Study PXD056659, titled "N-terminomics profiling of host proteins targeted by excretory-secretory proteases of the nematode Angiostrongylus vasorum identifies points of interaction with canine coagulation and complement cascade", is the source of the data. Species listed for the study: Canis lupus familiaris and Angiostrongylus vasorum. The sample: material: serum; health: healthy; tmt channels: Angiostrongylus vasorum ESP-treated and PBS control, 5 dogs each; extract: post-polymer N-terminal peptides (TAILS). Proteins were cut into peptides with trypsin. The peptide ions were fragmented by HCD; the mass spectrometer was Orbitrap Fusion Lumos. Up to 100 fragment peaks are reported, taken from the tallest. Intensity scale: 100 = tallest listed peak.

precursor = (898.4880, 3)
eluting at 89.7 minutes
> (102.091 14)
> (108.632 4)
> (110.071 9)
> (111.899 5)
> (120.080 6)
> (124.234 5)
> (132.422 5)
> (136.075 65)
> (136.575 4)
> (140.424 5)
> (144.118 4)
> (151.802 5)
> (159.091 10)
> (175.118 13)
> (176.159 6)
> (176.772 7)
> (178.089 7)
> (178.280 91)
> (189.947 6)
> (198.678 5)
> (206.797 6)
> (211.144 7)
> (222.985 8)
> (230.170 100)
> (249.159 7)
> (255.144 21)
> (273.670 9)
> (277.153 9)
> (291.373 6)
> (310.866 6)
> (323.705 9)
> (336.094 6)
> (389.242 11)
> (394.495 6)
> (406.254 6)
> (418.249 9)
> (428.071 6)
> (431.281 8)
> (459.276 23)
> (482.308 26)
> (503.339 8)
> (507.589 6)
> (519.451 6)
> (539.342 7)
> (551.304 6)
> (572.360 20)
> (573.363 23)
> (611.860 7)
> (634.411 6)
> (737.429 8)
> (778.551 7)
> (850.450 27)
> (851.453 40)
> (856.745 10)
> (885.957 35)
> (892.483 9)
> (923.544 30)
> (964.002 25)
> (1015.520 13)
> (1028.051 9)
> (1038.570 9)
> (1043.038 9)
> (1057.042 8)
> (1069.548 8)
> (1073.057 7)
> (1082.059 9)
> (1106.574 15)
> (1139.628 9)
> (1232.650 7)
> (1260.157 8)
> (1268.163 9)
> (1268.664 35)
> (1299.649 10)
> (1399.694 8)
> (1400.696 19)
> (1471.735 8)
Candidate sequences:
- [TMT6plex]-STIYGNK[TMT6plex]ATC[Carbamidomethyl]TDVGWVPLPR [almost certain, 99%]
Molecular formula: C115[13C]8H195N29[15N]2O34S
Calculated mass: 2692.4413 Da
Intensity explained: 43%
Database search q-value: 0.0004
Fragment annotation:
175.118 → y1
482.308 → y4
923.544 → y8
1038.570 → y9
1139.628 → y10
1299.649 → y11
1400.696 → y12
1471.735 → y13
1082.059 → y17^2
418.249 → b2
611.860 → b7^2
885.957 → b12^2
964.002 → b14^2
1057.042 → b15^2
1106.574 → b16^2
255.144 → y2-NH3
1073.057 → y17-H2O^2
503.339 → a3
892.483 → prec-H2O^3
136.075 → Y immonium
159.091 → W immonium
230.170 → cleaved tag